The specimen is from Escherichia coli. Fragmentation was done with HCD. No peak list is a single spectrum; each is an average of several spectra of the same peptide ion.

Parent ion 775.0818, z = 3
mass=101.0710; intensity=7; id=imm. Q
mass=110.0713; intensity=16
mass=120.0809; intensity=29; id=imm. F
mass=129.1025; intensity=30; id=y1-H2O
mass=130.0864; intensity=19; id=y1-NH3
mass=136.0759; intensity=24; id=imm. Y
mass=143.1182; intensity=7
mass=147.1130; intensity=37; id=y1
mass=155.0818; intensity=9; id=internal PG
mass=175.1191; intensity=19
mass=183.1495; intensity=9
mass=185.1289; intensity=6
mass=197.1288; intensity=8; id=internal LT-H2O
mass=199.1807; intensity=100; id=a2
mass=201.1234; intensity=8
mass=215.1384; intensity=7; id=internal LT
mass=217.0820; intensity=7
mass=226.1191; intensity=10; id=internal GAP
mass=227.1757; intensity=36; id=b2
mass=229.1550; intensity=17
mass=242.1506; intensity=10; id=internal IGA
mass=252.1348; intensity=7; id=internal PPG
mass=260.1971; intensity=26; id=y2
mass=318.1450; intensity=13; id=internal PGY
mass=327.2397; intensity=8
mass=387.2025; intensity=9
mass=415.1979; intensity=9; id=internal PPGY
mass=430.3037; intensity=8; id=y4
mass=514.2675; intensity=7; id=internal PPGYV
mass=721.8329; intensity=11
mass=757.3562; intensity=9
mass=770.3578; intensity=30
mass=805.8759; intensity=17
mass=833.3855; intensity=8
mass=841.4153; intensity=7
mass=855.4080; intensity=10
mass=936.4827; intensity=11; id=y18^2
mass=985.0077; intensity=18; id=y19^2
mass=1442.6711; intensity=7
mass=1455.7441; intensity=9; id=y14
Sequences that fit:
1. LIGAPPGYVGFDQGGLLTDAVIK plus a sodium ion in place of a proton (+21.982 Da), site not determined | very likely, 90%
From protein: ATP-dependent Clp protease ATP-binding subunit ClpA (clpA, P0ABH9)
Position in protein: 533-555
Protein's organism: Escherichia coli